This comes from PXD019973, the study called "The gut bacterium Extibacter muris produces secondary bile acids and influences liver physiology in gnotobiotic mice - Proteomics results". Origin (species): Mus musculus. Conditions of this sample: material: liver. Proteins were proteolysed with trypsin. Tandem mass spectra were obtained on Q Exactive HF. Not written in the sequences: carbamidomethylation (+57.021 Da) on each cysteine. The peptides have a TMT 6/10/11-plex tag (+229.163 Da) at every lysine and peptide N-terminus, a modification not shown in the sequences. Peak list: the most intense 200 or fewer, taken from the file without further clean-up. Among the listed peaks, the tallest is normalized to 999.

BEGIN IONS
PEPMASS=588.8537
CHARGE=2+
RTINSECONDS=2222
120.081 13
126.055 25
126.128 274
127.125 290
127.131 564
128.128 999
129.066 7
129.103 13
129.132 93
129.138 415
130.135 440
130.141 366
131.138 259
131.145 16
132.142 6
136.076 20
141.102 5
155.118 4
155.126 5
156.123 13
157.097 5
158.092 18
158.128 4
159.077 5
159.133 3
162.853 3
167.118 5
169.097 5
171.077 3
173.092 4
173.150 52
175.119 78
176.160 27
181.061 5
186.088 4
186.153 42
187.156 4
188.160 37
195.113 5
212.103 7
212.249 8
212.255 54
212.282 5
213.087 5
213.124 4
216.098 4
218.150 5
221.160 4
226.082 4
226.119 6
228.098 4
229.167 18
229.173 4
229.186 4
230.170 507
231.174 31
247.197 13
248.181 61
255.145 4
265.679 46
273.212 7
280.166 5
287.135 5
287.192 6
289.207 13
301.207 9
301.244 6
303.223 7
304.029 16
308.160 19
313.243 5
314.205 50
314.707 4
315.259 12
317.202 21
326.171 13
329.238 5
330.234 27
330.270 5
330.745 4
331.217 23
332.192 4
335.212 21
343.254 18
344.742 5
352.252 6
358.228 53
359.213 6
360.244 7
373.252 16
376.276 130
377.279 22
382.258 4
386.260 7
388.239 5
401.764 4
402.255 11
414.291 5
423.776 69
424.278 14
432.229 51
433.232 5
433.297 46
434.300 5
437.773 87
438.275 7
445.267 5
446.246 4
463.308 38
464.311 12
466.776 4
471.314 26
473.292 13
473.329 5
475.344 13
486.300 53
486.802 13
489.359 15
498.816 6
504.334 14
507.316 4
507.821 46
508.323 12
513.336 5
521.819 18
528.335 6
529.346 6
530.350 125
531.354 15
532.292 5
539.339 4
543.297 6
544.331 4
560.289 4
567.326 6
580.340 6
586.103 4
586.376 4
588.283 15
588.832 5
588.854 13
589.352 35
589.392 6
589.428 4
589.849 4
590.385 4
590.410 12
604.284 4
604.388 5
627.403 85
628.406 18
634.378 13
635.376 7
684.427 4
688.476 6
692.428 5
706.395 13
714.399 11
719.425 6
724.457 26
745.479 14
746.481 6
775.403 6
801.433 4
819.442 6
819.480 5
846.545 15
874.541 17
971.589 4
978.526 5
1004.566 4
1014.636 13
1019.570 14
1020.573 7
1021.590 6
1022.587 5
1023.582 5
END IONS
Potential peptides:
#1 QLGADSK 90%
Monoisotopic mass: 1175.6916 Da
Bond coverage: 5 of 6
Protein: G protein-regulated inducer of neurite outgrowth 3 (Gprin3, Q8BWS5)
Residues: 653-659
Organism: Mus musculus
Precursor neutral mass: 1175.693 Da
Peak annotations: reporter (126.13) | reporter (127.13) | reporter (127.13) | reporter (128.13) | reporter (129.13) | reporter (129.14) | reporter (130.14) | reporter (130.14) | reporter (131.14) | reporter (131.15) | reporter 13C (132.14) | intact tag (230.17) | intact tag 13C (231.17) | a1 (330.23) | b1 (358.23) | y1 (376.28) | y1 13C (377.28) | y2 (463.31) | y2 13C (464.31) | b2 (471.31) | b3 (528.34) | parent-NH3^2 (580.34) | parent^2 (588.85) | y5 (706.40) | b5 (714.40) | b6 (801.43) | y6 (819.48)